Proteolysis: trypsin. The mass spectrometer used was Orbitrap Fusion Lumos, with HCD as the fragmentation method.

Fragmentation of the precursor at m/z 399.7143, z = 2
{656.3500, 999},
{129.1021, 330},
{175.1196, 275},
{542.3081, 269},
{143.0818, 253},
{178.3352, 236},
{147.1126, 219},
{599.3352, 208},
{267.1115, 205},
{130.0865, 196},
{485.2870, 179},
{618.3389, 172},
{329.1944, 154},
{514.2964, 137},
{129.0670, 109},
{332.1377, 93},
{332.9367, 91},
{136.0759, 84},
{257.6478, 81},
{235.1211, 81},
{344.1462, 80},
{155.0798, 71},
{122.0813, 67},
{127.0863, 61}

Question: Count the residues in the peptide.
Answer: Residues: 10.

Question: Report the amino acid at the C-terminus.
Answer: Arginine, symbol R.

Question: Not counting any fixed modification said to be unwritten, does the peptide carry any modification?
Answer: No modification to report.

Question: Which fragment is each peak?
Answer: internal AG at 129.0670 | b2 at 143.0818 | y1 at 175.1196 | y5 at 485.2870 | y6 at 542.3081 | y7 at 599.3352 | y8 at 656.3500

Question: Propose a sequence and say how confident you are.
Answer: AAGGGGGPVR
Certainty: very strong
Competing matches: n/a

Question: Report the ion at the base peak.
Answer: What appears at m/z 656.3500 is y8, namely the last 8 residues (GGGGGPVR), charge 1+.